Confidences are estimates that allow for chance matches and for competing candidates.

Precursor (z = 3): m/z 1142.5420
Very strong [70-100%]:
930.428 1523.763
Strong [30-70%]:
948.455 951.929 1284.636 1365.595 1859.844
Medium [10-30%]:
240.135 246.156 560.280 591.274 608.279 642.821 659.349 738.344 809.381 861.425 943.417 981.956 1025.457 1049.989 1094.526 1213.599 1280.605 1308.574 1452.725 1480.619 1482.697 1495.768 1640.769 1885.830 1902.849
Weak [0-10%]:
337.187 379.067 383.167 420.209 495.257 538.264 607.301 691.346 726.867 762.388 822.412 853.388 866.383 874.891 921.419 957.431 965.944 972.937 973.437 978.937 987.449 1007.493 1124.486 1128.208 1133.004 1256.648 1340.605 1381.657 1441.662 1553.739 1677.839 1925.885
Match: GSTHPQPGVSPPAAPAAPGPK[Carbamyl]DGPGETDAFGNSEGK
Conf.: 90%
Molecular formula: C146H221N43O53
Bond coverage: 19 of 35
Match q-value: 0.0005
Taxon: Homo sapiens
Annotated peaks: 1523.763 [b17], 1284.636 [b14], 1365.595 [y14], 951.929 [y19^2], 948.455 [b10], 943.417 [y19-17^2], 1094.526 [y34^3], 1452.725 [b16], 591.274 [y6], 809.381 [y8], 861.425 [b9], 240.135 [int PAA], 1495.768 [a17], 608.279 [b6], 1902.849 [y19], 1480.619 [y15], 642.821 [b14^2], 1885.830 [y19-17], 1025.457 [y10], 1213.599 [b13], 1308.574 [y13], 738.344 [y7], 538.264 [int PGPK[Carbamyl]D], 762.388 [b17^2], 874.891 [y17^2], 726.867 [b16^2], 337.187 [int PPAA], 383.167 [b4], 420.209 [y4], 987.449 [y20^2], 691.346 [b15^2], 978.937 [y20-17^2], 607.301 [b13^2], 866.383 [y17-17^2], 1677.839 [b19], 1256.648 [a14]

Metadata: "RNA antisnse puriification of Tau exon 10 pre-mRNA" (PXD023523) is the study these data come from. The sample derives from Homo sapiens. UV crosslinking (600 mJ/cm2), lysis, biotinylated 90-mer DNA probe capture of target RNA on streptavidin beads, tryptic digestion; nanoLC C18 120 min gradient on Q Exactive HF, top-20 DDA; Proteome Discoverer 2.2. Recorded for this sample: strain: SH-SY5Y; material: cells; genotype: stably expressing Tau minigene; treatment: GAPDH mRNA probe pull-down (control); extract: RNA antisense purification after UV crosslinking. Digest: trypsin. Data were collected with HCD fragmentation on Q Exactive HF.